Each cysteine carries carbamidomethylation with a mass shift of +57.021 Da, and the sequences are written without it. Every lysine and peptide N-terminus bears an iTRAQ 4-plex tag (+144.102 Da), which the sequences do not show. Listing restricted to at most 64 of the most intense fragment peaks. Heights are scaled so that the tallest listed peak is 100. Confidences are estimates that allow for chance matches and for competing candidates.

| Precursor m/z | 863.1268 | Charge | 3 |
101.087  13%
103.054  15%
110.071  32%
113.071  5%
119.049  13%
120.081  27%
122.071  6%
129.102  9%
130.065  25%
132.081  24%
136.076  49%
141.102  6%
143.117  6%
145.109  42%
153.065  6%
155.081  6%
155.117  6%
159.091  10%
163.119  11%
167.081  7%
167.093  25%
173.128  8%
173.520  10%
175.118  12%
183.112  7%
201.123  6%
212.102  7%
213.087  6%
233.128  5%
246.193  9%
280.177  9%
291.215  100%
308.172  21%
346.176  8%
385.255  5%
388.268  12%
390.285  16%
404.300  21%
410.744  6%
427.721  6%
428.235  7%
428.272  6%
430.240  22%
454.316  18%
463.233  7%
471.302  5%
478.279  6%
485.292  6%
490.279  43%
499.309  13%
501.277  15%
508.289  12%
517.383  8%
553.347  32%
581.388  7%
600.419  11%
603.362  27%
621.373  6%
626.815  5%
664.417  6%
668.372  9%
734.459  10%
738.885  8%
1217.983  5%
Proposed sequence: YISLIYTNYEAGKDDYVK (prob. 90%)
Precursor mass error: +0.1 ppm
Intensity explained: 41%
Backbone bonds with an ion: 8 of 17
Protein match: Glutathione S-transferase P (GSTP1, P09211)
Protein positions: 104-121
Organism: Homo sapiens
Neutral mass: 2586.359 Da
Residues whose order the peaks leave open: I2-S3, Y6-D14
Ion assignments: Y immonium (136.076), intact tag (145.109), a1 (280.177), y1 (291.215), b1 (308.172), y2 (390.285), b3-H2O (490.279), b3 (508.289), y3 (553.347), b4-H2O (603.362), b4 (621.373), y4 (668.372), b5 (734.459)

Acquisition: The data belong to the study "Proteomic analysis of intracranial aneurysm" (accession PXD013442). Derived from Homo sapiens. The sample: material: brain vessel tissue; groups in itraq mix: control and three intracranial aneurysm subgroups (pooled). Digestion was done with trypsin. MS/MS on LTQ Orbitrap, fragmentation by HCD.